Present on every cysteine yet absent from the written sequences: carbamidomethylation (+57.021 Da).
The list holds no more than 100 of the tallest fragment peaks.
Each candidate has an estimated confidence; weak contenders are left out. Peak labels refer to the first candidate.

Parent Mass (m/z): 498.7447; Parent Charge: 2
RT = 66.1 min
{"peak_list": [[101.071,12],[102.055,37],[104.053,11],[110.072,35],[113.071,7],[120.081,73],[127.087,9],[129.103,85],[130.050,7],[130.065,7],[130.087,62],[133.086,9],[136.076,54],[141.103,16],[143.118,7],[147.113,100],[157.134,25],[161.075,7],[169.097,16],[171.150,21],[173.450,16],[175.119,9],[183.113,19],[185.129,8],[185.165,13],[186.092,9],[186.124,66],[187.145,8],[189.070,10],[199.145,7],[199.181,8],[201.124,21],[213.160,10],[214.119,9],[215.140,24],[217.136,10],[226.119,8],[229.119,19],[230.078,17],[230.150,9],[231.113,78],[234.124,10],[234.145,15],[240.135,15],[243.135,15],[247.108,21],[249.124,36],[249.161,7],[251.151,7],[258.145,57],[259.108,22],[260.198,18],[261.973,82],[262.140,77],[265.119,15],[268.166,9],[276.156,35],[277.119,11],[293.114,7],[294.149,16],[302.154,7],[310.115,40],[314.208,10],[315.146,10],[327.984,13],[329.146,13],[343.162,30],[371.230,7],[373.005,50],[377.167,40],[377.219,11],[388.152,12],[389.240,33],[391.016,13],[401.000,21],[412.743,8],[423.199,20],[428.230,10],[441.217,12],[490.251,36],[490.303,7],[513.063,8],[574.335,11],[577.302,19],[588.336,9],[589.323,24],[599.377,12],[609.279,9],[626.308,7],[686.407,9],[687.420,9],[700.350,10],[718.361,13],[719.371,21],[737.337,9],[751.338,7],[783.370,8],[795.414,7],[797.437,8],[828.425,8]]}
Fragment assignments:
147.113	y1
294.149	y2
441.217	y3
783.370	y6
214.119	b2
129.103	y1-H2O
130.087	y1-NH3
230.150	y2-CH4SO
277.119	y2-NH3
377.219	y3-CH4SO
490.303	y4-CH4SO
719.371	y6-CH4SO
186.124	a2
104.053	immonium M
120.081	immonium F
Peptide: NVNDLFM(+15.99)K (95%)
Modified residues: oxidation on M7; Formula: C43H69N11O14S; Mass error: +0.2 ppm; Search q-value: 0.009; Source protein: Organic solvent tolerance protein OstA (HMPREF0397_0253, D5RAL8); Location: 787-794; Taxon: Fusobacterium nucleatum; Measured neutral mass: 995.475 Da
Likely co-fragmented peptide: DGHLWQIK, charge 2, m/z 498.77; its peaks: y2 260.198, b3 310.115, b4 423.199, y4 574.335, b5 609.279, y5 687.420, b6 737.337

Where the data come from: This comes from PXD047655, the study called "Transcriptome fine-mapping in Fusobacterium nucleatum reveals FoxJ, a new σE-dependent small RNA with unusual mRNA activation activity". The sample analysed here came from Fusobacterium nucleatum subsp. nucleatum ATCC 23726. Sample conditions: strain: ATCC 23726; material: cells; genome: NZ_CP028109.1. Protease for the digest: trypsin. Data were collected with HCD fragmentation on Orbitrap Fusion.